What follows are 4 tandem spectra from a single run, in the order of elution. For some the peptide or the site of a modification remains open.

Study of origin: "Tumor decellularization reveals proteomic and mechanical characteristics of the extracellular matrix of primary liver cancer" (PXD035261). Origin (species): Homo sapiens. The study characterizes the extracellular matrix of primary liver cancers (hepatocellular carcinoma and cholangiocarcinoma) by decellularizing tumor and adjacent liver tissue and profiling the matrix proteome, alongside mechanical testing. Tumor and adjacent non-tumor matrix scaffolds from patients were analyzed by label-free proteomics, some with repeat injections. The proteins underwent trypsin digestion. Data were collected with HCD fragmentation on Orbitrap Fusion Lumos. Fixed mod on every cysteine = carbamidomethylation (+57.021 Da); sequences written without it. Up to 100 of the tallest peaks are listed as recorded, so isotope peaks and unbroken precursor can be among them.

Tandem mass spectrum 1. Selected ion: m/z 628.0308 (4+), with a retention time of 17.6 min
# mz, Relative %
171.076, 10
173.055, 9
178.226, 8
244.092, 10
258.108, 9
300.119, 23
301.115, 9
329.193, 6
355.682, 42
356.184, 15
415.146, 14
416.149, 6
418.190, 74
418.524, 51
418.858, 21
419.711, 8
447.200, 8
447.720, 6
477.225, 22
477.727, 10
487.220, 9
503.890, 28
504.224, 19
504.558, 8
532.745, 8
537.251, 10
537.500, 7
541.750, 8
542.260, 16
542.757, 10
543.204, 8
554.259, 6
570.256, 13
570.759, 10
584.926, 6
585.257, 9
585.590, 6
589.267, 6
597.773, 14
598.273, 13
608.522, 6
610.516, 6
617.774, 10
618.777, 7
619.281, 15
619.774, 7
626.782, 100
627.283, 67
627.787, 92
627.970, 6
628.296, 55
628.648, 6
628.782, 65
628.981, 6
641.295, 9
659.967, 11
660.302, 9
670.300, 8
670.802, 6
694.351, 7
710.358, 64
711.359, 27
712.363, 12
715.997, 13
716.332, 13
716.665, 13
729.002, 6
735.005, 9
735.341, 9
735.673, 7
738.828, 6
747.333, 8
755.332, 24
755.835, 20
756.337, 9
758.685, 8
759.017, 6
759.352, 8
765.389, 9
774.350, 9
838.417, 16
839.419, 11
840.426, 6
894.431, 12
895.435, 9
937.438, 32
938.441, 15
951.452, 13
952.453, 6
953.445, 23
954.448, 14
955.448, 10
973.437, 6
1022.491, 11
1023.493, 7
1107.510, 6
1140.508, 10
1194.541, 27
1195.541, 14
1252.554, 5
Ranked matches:
  GDAGPAGPKGEP(ox)GSP(ox)GENGAP(ox)GQM(ox)GPR	speculative, 35%
  something unlisted	fair, 65%
Peaks accounted for:
- b2, 173.055
- b3, 244.092
- b4, 301.115
- y3, 329.193
- b13²⁺, 554.259
- b14-NH3²⁺, 589.267
- b14²⁺, 597.773
- b14²⁺ M+1, 598.273
- y7-CH4SO, 710.358
- y7-CH4SO M+1, 711.359
- y7-CH4SO M+2, 712.363
- b17²⁺, 747.333
- y7, 774.350
- y9-CH4SO, 838.417
- y9-CH4SO M+1, 839.419
- y9-CH4SO M+2, 840.426
- b11, 937.438
- b11 M+1, 938.441
- b13, 1107.510
- b14, 1194.541
- b14 M+1, 1195.541

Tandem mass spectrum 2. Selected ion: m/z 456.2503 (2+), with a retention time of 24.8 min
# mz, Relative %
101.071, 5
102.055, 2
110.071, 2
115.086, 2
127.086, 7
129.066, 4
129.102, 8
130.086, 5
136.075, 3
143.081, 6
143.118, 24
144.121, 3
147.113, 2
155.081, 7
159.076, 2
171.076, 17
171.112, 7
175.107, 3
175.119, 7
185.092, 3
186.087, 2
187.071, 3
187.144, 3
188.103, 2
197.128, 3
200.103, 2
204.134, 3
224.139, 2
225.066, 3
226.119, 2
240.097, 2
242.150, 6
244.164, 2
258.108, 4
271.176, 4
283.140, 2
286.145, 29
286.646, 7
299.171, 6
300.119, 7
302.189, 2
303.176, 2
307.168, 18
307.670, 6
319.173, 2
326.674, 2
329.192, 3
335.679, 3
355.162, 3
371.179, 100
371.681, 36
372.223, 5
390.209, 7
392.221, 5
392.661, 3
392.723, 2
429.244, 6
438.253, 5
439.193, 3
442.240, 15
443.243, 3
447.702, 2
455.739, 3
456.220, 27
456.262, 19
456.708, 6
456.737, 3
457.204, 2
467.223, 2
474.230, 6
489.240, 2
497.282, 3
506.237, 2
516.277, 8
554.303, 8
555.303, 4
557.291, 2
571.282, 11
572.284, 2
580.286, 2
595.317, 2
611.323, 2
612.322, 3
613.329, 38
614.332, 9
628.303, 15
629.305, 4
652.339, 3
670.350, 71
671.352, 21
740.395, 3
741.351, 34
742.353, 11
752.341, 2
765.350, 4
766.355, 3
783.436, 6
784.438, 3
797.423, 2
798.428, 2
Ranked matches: unknown

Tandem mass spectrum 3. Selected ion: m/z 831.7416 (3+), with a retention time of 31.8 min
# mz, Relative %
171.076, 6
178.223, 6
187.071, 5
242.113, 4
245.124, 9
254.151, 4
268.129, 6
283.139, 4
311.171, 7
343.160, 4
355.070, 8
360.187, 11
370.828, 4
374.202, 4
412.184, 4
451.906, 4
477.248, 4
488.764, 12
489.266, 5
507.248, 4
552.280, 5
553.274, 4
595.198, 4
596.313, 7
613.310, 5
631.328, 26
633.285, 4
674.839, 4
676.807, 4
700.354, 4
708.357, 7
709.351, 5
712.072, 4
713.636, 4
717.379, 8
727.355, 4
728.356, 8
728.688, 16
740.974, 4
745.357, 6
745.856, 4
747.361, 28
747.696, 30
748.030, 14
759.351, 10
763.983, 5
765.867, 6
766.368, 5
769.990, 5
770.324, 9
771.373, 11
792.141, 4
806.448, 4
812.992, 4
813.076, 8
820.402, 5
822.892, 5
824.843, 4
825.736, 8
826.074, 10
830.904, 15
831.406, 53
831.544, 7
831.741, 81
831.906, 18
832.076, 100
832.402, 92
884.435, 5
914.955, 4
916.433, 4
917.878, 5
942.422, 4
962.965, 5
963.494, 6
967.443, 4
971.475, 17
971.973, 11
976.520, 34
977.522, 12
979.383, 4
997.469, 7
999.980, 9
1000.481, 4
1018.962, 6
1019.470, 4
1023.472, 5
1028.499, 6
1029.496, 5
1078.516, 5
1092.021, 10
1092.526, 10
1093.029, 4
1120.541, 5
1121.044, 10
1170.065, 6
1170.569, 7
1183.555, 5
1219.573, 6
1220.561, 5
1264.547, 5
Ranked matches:
  GPVGPSGP(ox)P(ox)GKDGTSGHP(ox)GPIGPP(ox)GPR	speculative, 35%
  something unlisted	fair, 65%
Peaks accounted for:
- internal GPS, 242.113
- b3, 254.151
- internal P(ox)GP, 268.129
- b4, 311.171
- b6-H2O, 477.248
- y10²⁺, 488.764
- y10²⁺ M+1, 489.266
- b7, 552.280
- y6, 596.313
- y15²⁺, 708.357
- y24³⁺, 747.361
- y24³⁺ M+1, 747.696
- y24³⁺ M+2, 748.030
- b17²⁺, 759.351
- y16²⁺, 765.867
- y16²⁺ M+1, 766.368
- y8, 806.448
- precursor-H2O³⁺, 825.736
- precursor-H2O³⁺ M+1, 826.074
- precursor³⁺, 831.741
- precursor³⁺ M+1, 832.076
- y19²⁺, 914.955
- y20-NH3²⁺, 962.965
- b11, 963.494
- y20²⁺, 971.475
- y20²⁺ M+1, 971.973
- y10, 976.520
- y10 M+1, 977.522
- y21²⁺, 999.980
- y21²⁺ M+1, 1000.481
- b12, 1078.516
- y23²⁺, 1092.021
- y23²⁺ M+1, 1092.526
- y23²⁺ M+2, 1093.029
- y24²⁺, 1120.541
- y24²⁺ M+1, 1121.044
- y25²⁺, 1170.065
- y25²⁺ M+1, 1170.569
- b14-NH3, 1219.573

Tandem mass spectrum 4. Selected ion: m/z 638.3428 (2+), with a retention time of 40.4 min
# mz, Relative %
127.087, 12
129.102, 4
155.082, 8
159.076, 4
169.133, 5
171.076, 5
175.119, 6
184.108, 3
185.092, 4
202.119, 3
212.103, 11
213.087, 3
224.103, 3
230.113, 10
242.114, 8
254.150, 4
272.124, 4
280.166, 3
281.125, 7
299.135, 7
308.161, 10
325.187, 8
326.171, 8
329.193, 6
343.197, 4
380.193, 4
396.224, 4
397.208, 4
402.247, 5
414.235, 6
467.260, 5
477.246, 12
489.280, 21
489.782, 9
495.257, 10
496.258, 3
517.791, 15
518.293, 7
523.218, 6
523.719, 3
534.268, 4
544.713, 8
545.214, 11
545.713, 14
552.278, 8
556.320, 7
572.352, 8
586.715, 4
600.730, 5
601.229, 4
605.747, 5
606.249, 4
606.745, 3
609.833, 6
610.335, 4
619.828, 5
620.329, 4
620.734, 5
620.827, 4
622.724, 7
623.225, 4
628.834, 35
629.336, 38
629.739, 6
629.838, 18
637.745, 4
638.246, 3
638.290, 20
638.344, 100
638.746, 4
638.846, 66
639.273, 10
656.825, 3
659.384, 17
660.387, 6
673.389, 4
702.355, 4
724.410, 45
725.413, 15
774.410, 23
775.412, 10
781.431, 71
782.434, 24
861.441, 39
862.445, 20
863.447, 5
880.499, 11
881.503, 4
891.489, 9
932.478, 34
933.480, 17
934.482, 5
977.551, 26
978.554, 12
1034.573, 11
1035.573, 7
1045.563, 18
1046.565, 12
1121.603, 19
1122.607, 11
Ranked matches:
  GPSGPVGPAGAVGPR	firm, 99%
Monoisotopic mass: 1274.6731 Da; Order not shown by the fragments: P8-A9, G10-V12, G13-P14
Peaks accounted for:
- a2, 127.087
- b2, 155.082
- y1, 175.119
- internal PS, 185.092
- b3-H2O, 224.103
- b3, 242.114
- internal GPV, 254.150
- b4-H2O, 281.125
- b4, 299.135
- internal VGPA, 325.187
- y3, 329.193
- internal PAGAV, 396.224
- a6, 467.260
- b6-H2O, 477.246
- y11²⁺, 489.280
- y11²⁺ M+1, 489.782
- b6, 495.257
- b6 M+1, 496.258
- y12²⁺, 517.791
- y12²⁺ M+1, 518.293
- b7-H2O, 534.268
- b7, 552.278
- y6, 556.320
- y14²⁺, 609.833
- y14²⁺ M+1, 610.335
- precursor-H2O²⁺, 629.336
- precursor-H2O²⁺ M+1, 629.838
- precursor²⁺, 638.344
- precursor²⁺ M+1, 638.846
- b9-H2O, 702.355
- y8, 724.410
- y8 M+1, 725.413
- y9, 781.431
- y9 M+1, 782.434
- y10, 880.499
- y10 M+1, 881.503
- y11, 977.551
- y11 M+1, 978.554
- y12, 1034.573
- y12 M+1, 1035.573
- y13, 1121.603
- y13 M+1, 1122.607